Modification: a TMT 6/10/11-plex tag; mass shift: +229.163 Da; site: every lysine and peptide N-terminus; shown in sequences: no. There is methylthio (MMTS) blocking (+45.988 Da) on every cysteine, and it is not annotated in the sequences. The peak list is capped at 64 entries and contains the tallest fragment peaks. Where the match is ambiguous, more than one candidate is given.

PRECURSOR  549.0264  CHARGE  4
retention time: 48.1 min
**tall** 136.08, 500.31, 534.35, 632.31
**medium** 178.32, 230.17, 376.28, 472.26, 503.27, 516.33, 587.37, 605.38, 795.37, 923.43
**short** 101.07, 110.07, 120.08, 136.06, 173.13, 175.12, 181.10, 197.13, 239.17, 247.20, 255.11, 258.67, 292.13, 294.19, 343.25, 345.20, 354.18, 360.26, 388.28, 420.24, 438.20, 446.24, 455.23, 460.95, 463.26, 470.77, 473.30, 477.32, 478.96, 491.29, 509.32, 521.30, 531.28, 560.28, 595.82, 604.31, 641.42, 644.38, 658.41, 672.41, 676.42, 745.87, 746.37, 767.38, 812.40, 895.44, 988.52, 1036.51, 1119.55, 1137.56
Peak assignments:
y1 +K	376.28
y2 +T	477.32
y2(2+)	239.17
y3 +G	534.35
y4 +A	605.38
y5 +A	676.42
b1 +D	345.20
b2 +T	446.24
b3 +G	503.27
b4 +E	632.31
b5 +Y	795.37
b6 +Q	923.43
b7 +L	1036.51
b8 +T	1137.56
y3-H2O	516.33
y3-H2O(2+)	258.67
y4-H2O	587.37
y4-H2O(2+)	294.19
y5-H2O	658.41
b8-H2O	1119.55
a4	604.31
a5	767.38
a6	895.44
int(YQ)	292.13
Q immonium	101.07
Y immonium	136.08
whole tag	230.17
Proposed peptide: DTGEYQLTVS(ph)NAAGTK
Chance of being right: 70%
Runners-up: DTGEYQLT(ph)VSNAAGTK (confidence 30%)
Source protein: Titin (Ttn, A2ASS6)
Organism: Mus musculus

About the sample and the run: The biological material was derived from Mus musculus. Conditions of this sample: strain: C57BL/6J; material: quadriceps muscle; extract: TiO2 phosphopeptide enrichment (acetyl-lysine flow-through); sex: male; mixed groups: young, aged, aged + Corylin, pooled reference. Protease for the digest: trypsin. Mass spectrometer used: Orbitrap Fusion Lumos.